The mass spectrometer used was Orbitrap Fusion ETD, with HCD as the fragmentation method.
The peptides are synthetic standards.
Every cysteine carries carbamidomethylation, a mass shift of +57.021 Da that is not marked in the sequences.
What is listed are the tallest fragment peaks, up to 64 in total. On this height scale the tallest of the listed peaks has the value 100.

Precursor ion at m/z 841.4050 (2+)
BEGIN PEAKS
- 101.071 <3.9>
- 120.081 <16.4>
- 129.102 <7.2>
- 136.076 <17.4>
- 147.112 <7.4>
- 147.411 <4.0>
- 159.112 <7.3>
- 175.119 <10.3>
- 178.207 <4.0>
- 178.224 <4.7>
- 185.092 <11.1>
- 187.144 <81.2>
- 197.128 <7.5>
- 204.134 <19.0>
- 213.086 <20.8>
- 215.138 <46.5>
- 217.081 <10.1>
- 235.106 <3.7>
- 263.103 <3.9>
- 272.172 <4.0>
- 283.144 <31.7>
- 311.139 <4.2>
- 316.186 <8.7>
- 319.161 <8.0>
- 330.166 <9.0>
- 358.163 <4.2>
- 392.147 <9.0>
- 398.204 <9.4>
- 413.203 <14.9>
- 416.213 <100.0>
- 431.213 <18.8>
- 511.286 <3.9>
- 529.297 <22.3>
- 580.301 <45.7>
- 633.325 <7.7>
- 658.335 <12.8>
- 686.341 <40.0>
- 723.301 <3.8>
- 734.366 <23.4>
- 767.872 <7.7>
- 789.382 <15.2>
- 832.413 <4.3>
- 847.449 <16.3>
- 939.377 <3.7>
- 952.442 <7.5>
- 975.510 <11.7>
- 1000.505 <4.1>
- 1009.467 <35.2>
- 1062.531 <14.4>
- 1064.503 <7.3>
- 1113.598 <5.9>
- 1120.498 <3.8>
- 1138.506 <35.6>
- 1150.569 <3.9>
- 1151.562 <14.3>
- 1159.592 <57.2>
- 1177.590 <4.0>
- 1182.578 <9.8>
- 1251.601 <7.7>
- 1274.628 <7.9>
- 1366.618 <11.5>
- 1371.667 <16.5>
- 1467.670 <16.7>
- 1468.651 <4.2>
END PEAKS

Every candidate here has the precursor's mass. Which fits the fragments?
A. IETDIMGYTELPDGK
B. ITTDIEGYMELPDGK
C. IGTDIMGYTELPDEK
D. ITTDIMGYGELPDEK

B, peptide ITTDIEGYMELPDGK.

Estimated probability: 0.99
Peaks accounted for: y4 at 416.213, a2 at 187.144, b2 at 215.138, y10 at 1138.506, y9 at 1009.467, y5 at 529.297, int. PD at 213.086, y2 at 204.134, b4 at 431.213, imm(Y) at 136.076, y13 at 1467.670, y7 at 789.382, b4-H2O at 413.203, y6 at 658.335, y12 at 1366.618, int. PD-CO at 185.092, int. TD at 217.081, y4-H2O at 398.204, int. TDI at 330.166, b3 at 316.186, y3 at 319.161, y11 at 1251.601, b2-H2O at 197.128, y8 at 952.442, y1 at 147.112, y1-H2O at 129.102, int. DIE at 358.163, y13 iso1 at 1468.651, y5-H2O at 511.286, y10-H2O at 1120.498